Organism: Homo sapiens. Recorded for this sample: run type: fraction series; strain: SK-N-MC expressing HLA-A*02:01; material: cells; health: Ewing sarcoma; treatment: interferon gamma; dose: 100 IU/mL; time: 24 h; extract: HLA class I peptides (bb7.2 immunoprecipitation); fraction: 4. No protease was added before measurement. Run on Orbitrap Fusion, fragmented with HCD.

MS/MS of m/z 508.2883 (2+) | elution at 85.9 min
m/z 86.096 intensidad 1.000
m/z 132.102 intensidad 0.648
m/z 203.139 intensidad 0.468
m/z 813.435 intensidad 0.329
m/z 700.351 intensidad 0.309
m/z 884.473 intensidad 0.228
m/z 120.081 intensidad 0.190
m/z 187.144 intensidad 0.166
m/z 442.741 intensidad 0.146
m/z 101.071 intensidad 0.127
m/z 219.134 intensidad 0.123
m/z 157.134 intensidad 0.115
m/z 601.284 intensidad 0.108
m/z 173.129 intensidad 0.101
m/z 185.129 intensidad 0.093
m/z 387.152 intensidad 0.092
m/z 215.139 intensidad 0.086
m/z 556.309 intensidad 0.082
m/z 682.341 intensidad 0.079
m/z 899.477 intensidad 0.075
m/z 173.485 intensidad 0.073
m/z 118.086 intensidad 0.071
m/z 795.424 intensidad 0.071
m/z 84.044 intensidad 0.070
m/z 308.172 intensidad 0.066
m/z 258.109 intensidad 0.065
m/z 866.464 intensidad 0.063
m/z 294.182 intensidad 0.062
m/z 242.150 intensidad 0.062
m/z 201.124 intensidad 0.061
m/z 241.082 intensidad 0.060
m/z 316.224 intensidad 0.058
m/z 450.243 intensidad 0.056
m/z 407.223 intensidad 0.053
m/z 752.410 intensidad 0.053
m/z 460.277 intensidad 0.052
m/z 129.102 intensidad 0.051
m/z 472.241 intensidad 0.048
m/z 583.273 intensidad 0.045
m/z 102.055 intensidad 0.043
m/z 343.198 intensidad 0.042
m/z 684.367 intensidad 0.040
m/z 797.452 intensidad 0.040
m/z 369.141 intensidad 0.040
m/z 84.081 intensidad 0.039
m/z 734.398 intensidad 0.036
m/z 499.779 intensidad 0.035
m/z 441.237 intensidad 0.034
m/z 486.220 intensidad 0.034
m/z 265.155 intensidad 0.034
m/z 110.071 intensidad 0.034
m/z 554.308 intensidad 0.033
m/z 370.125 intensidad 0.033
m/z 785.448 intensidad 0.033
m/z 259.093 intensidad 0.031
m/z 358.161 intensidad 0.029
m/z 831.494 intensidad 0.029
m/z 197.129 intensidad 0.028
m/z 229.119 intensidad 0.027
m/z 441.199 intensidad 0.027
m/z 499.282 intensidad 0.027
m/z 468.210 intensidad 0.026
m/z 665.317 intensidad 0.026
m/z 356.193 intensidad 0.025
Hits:
- TLQEEVIAL | near certain, 99%
Mods: none
Formula: C45H78N10O16
Precursor mass error: +2.3 ppm
Matched intensity: 72%
Cleavages seen: 7 of 8
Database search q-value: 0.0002
Protein: Nucleoporin NUP188 (NUP188, Q5SRE5)
Protein's organism: Homo sapiens
Matched peaks:
imm. L/I 86.096
y1 132.102
y2 203.139
b7 813.435
b6 700.351
b8 884.473
a2 187.144
imm. Q 101.071
b5 601.284
y2-H2O 185.129
int(QEE) 387.152
b2 215.139
b6-H2O 682.341
b7-H2O 795.424
imm. E-H2O 84.044
int(QE) 258.109
b8-H2O 866.464
int(LQ) 242.150
int(EV-CO) 201.124
int(EE-H2O) 241.082
y3 316.224
b4 472.241
b5-H2O 583.273
imm. E 102.055
b3 343.198
int(QEE-H2O) 369.141
precursor-NH3²⁺ 499.779
int(QEEV) 486.220
int(EE) 259.093
int(EEV) 358.161
b2-H2O 197.129
int(EV) 229.119
precursor-H2O²⁺ 499.282